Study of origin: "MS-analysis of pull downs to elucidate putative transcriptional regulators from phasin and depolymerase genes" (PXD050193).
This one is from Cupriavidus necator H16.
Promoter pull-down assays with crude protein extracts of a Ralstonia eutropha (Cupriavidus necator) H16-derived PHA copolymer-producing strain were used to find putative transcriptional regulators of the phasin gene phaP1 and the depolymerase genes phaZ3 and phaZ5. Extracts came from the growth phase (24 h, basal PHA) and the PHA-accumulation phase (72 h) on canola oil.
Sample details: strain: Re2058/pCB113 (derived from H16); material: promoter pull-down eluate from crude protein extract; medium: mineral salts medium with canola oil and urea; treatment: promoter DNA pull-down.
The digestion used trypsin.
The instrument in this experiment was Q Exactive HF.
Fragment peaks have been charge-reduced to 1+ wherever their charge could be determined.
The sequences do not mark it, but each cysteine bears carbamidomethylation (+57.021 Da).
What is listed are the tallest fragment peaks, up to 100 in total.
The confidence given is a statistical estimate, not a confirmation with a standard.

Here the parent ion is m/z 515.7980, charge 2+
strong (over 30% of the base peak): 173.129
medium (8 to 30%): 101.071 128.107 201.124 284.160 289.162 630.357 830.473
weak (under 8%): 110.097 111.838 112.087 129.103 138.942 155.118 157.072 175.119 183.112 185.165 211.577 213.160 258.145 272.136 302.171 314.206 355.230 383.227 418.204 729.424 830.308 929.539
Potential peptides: {"TVTVLVENR": 0.99}
Modifications: none
Calculated monoisotopic mass: 1029.5819 Da
Error: -0.4 ppm
Intensity explained: 85%
Cleavages seen: 7 of 8
From protein: Small ribosomal subunit protein uS17 (rpsQ, Q0K628)
Location: 27-35
Organism: Cupriavidus necator
Precursor neutral mass: 1029.581 Da
Annotated peaks:
mz,ion
112.087,immonium R-17
173.129,a2
175.119,y1
183.112,b2-18
185.165,internal VL-28
201.124,b2
213.160,internal VL
272.136,y2-17
284.160,b3-18
289.162,y2
302.171,b3
314.206,internal TVL
383.227,b4-18
418.204,y3
630.357,y5
729.424,y6
830.473,y7
929.539,y8